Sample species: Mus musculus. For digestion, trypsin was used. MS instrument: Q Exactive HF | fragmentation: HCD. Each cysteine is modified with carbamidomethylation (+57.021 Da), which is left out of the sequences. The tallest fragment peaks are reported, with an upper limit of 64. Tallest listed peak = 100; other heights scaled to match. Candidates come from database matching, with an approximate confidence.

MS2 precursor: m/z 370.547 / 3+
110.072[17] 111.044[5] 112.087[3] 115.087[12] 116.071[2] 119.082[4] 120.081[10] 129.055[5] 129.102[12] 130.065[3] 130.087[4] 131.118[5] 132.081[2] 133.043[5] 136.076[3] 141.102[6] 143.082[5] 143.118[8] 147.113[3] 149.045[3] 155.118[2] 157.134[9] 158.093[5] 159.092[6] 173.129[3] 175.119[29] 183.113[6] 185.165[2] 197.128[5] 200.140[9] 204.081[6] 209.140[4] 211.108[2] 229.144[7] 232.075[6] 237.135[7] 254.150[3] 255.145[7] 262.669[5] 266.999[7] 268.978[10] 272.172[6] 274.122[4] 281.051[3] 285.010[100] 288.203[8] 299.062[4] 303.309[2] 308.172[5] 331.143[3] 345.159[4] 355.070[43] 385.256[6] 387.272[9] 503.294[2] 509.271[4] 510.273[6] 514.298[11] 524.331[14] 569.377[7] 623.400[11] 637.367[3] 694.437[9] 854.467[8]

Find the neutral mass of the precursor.
From (m/z − 1.00728) × 3 we get 1108.619 Da.

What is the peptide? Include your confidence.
{"AALCAVHVIR": "99%"}

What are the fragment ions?
175.12: y1 +R
288.20: y2 +I
387.27: y3 +V
524.33: y4 +H
262.67: y4++
623.40: y5 +V
694.44: y6 +A
854.47: y7 +C
143.08: b2 +AA
158.09: y1-NH3
115.09: a2
308.17: int AVH
331.14: int CAV
345.16: int ALC
110.07: H immonium
112.09: R-NH3 immonium
133.04: C(cam) immonium

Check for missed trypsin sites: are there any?
None.

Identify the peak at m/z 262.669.
m/z 262.669 represents y4++, namely the last 4 residues (HVIR), charge 2+.

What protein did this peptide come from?
AP-1 complex subunit gamma-1 (Ap1g1, P22892), residues 157 to 166.

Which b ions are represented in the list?
b2.